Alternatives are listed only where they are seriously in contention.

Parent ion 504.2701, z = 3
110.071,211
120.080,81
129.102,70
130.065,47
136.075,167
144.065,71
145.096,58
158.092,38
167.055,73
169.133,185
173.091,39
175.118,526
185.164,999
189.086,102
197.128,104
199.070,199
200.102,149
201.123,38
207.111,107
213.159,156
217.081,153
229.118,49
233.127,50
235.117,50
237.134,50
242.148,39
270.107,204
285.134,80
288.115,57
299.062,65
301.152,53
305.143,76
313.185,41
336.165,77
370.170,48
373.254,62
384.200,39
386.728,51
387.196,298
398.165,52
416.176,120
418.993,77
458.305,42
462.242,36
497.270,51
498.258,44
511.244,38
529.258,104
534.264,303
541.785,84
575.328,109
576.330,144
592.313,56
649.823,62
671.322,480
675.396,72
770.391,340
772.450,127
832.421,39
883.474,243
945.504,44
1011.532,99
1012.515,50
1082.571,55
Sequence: VIDTAQLVHFPDR 99%
Modified residues: none
Intensity explained: 72%
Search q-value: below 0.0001
Protein: DNA-binding protein Fis / transcriptional regulator, Fis family (NITMOv2_0458, A0A0K2G7P6)
Protein positions: 92-104
Protein's organism: Nitrospira moscoviensis
Precursor neutral mass: 1509.788 Da
Order taken from the database: V1-I2, P11-D12
Peak annotations:
* 110.071 = imm H
* 120.080 = imm F
* 145.096 = int TA-CO
* 158.092 = y1-NH3
* 173.091 = int TA
* 175.118 = y1
* 185.164 = a2
* 189.086 = int DT-CO
* 199.070 = int DT-H2O
* 200.102 = int AQ
* 201.123 = int ID-CO
* 213.159 = b2
* 217.081 = int DT
* 229.118 = int ID
* 237.134 = int VH
* 242.148 = int QL
* 270.107 = int DTA-H2O
* 285.134 = int HF
* 288.115 = int DTA
* 301.152 = int TAQ
* 313.185 = int AQL
* 336.165 = y5 2+
* 370.170 = y3-NH3
* 384.200 = int VHF
* 387.196 = y3
* 416.176 = int DTAQ
* 534.264 = y4
* 541.785 = y9 2+
* 592.313 = y10 2+
* 649.823 = y11 2+
* 671.322 = y5
* 770.391 = y6
* 883.474 = y7
* 1011.532 = y8
* 1082.571 = y9

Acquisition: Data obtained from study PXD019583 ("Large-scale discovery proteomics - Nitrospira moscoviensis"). The biological material was derived from Nitrospira moscoviensis. Recorded for this sample: run type: fraction series; strain: M-1; genome: NZ_CP011801.1; material: cells; medium: NOB mineral salts medium with nitrite; setting: membrane bioreactor, steady state; extract: soluble protein fraction, high pH reversed-phase fractionated; fraction: high pH fraction 6. Protein cleavage by trypsin. Acquisition was done on Q Exactive.